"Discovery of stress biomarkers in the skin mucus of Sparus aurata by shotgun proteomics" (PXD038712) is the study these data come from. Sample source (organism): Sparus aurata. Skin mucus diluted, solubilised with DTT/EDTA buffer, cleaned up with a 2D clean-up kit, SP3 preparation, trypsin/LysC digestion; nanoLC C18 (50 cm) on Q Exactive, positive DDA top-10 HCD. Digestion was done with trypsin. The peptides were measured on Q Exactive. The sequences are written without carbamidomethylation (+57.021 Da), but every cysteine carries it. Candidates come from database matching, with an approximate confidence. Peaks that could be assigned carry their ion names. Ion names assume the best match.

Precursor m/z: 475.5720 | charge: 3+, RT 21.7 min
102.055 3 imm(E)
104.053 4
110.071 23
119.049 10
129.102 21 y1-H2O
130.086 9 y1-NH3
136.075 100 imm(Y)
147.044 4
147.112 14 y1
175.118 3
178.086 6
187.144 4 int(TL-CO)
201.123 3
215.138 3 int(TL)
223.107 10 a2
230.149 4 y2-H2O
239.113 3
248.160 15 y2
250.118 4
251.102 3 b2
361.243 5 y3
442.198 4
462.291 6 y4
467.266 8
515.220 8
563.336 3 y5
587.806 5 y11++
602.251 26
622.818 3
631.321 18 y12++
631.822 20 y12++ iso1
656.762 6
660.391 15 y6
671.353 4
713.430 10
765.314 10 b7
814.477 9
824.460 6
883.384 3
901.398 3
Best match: YSGREGDPTTLTK
Conf.: 99%
Modifications: none
Calculated monoisotopic mass: 1423.6943 Da
Explained intensity: 65%
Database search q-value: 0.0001
Protein: Protein S100 (LOC115578391, A0A671USG8)
Protein's organism: Sparus aurata